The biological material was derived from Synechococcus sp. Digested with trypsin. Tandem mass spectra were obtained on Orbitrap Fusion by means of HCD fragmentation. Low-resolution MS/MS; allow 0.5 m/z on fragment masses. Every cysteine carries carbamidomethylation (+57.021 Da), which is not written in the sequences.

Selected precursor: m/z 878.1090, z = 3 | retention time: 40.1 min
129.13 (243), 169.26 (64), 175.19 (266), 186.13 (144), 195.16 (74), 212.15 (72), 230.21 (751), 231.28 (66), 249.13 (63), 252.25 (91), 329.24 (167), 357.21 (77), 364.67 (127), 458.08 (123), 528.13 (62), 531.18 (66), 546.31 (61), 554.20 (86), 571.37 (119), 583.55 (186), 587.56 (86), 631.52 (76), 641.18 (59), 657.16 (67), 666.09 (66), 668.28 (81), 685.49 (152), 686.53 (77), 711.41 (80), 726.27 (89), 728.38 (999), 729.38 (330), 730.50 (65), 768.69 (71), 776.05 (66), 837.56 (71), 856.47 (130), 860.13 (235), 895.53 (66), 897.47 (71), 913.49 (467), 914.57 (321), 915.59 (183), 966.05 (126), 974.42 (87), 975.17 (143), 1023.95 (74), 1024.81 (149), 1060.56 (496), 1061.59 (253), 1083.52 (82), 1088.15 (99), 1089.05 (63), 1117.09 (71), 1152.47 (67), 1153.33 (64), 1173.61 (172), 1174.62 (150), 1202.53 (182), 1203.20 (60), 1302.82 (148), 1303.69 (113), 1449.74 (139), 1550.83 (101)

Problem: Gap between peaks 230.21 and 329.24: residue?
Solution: The residue matching the gap of 99.03 is valine (V), residue mass 99.07.

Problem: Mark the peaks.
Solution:
728.38: y(6)
230.21: b(2)
1060.56: y(9)
913.49: y(8)
729.38: y(6) isotope
175.19: y(1)
1061.59: y(9) isotope
860.13: y(15)²⁺
583.55: b(11)-H2O²⁺
1202.53: y(21)²⁺
1173.61: y(10)
329.24: b(3)
685.49: b(6)
1174.62: y(10) isotope
1302.82: y(11)
1449.74: y(12)
856.47: y(7)
364.67: y(6)²⁺
458.08: b(8)²⁺ or b(4)
1303.69: y(11) isotope
1550.83: y(13)
1088.15: y(19)²⁺
974.42: y(17)²⁺
587.56: y(10)²⁺
668.28: b(18)³⁺ or b(6)-NH3
711.41: y(6)-NH3
686.53: b(6) isotope
631.52: y(5)
1023.95: y(18)²⁺
212.15: b(2)-H2O
897.47: b(8)-NH3
1152.47: y(20)²⁺
776.05: y(13)²⁺
666.09: b(12)²⁺
895.53: y(8)-H2O

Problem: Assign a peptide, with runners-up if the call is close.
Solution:
* TQVEKVDNPATFELFGKPGHFDR	99%

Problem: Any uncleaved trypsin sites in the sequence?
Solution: Yes; the enzyme missed 1, after K5.

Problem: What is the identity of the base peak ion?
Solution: Ion: y(6). m/z: 728.38. Corresponds to the last 6 residues (PGHFDR), charge 1+.

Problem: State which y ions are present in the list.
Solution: y1, y5, y6, y7, y8, y9, y10, y11, y12, y13, y15, y17, y18, y19, y20 and y21.

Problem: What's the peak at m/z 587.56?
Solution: Assignment for m/z 587.56: y(10)²⁺, i.e. the last 10 residues (LFGKPGHFDR), charge 2+.